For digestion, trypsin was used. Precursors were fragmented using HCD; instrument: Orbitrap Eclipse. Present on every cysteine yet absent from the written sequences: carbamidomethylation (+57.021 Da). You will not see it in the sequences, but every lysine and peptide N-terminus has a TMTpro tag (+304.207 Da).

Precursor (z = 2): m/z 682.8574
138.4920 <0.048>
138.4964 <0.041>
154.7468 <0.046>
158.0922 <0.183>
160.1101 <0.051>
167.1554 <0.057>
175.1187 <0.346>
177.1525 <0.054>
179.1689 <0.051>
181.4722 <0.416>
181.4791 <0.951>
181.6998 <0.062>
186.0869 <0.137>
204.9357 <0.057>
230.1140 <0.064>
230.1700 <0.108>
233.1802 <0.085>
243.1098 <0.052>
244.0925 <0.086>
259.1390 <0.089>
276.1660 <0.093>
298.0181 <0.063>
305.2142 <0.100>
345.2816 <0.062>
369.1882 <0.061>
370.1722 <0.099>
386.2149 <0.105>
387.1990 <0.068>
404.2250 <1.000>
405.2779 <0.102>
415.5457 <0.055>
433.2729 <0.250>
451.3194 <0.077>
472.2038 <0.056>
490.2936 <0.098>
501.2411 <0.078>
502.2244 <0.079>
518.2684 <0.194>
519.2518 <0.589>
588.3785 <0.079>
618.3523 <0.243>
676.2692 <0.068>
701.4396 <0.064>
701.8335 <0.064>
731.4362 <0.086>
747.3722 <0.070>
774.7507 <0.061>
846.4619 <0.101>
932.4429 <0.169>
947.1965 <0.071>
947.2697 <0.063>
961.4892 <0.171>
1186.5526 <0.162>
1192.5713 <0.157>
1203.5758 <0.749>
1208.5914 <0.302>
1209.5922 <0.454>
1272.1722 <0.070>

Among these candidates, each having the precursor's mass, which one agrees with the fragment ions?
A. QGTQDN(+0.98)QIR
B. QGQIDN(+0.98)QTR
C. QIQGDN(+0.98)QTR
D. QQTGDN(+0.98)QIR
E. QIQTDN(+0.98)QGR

Option B. In terms of matched b and y ions, the counts are 4 for A, 11 for B, 9 for C, 3 for D and 3 for E.

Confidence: 0.99
Annotated peaks:
* 175.1187 = y1
* 276.1660 = y2
* 404.2250 = y3
* 519.2518 = y4
* 932.4429 = y8
* 433.2729 = b1
* 490.2936 = b2
* 618.3523 = b3
* 731.4362 = b4
* 846.4619 = b5
* 961.4892 = b6
* 158.0922 = y1-NH3
* 259.1390 = y2-NH3
* 386.2149 = y3-H2O
* 387.1990 = y3-NH3
* 501.2411 = y4-H2O
* 502.2244 = y4-NH3
* 405.2779 = a1
* 186.0869 = GQ internal
* 230.1140 = QT internal
* 244.0925 = N(+0.98)Q internal
* 472.2038 = QIDN(+0.98) internal
* 305.2142 = whole tag